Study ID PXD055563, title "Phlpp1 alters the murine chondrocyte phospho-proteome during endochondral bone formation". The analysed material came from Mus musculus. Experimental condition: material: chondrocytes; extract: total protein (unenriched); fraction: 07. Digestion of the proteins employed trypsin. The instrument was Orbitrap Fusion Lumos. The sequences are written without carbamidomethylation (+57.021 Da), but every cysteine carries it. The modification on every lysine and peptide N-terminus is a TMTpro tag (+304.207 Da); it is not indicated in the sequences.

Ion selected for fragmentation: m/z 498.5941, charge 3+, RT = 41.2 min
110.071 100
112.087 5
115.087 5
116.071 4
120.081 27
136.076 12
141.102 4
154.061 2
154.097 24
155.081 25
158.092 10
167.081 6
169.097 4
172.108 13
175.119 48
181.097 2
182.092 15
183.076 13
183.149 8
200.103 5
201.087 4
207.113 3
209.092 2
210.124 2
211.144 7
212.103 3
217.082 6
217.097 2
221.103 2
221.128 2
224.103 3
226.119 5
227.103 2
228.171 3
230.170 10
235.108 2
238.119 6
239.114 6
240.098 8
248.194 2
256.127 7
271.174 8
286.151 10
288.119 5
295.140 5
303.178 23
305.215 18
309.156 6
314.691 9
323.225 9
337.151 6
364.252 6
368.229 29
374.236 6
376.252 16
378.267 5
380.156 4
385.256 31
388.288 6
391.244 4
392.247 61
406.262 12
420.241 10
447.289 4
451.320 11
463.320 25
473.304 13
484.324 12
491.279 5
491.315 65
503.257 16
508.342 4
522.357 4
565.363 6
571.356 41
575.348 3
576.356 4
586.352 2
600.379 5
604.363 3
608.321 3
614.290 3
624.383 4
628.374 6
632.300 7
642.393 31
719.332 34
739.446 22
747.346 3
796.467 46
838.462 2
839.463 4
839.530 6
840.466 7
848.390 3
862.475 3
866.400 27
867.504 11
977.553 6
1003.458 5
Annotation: imm(H) (110.071), b2 (491.315), b1 (392.247), y1 (175.119), y6 (719.332), y7 (866.400), imm(F) (120.081), a2 (463.320), y2 (303.178), cleaved tag (305.215), y4 (503.257), b2-H2O (473.304), int. EA-H2O (183.076), y1-NH3 (158.092), y2-NH3 (286.151), b3 2+ (314.691), y5 (632.300), b3 (628.374), a1 (364.252), int. SE (217.082), int. SEA (288.119), a3 (600.379), y8 (1003.458), imm(R-NH3) (112.087), int. EA (201.087), y5-H2O (614.290), int. FS-CO (207.113), b5 (862.475), y7-H2O (848.390), int. FS (235.108), int. FS-H2O (217.097)
Putative peptide: SVHFSEAEQR
Estimated probability: 0.99
Modifications: only the fixed ones | Molecular formula: C58[13C]7H101N17[15N]2O21 | Theoretical neutral mass: 1492.7595 Da | Share of listed intensity explained: 48% | Bonds covered: 8 of 9 | Protein match: DNA replication licensing factor MCM7 (Mcm7, Q61881) | Residues: 674-683 | Measured neutral mass: 1492.760 Da | Stretches of unproven order: A7-E8